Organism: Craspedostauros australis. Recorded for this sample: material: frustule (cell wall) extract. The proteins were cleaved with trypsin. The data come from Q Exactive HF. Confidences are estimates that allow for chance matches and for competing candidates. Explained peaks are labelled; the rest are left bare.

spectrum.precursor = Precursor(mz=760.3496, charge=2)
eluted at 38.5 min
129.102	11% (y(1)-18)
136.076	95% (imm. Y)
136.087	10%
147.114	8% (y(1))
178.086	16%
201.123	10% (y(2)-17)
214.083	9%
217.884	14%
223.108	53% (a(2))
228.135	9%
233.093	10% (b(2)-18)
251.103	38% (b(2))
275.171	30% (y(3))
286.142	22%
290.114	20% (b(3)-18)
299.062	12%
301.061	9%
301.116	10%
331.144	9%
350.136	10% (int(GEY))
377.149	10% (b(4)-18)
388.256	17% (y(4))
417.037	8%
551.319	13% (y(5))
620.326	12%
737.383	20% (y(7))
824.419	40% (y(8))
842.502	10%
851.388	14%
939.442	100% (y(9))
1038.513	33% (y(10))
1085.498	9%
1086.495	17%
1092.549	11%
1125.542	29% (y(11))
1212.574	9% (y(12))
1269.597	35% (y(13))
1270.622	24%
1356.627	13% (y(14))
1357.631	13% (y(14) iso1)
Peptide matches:
1) YSGSSVDSGEYLGAK - near certain
Chemical formula: C65H98N16O26; Theoretical neutral mass: 1518.6838 Da; Precursor mass error: +0.5 ppm; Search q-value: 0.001; Protein: ABC transporter domain-containing protein (CAUS1442_LOCUS6979, A0A7R9ZNJ1); Organism: Craspedostauros australis; Precursor neutral mass: 1518.685 Da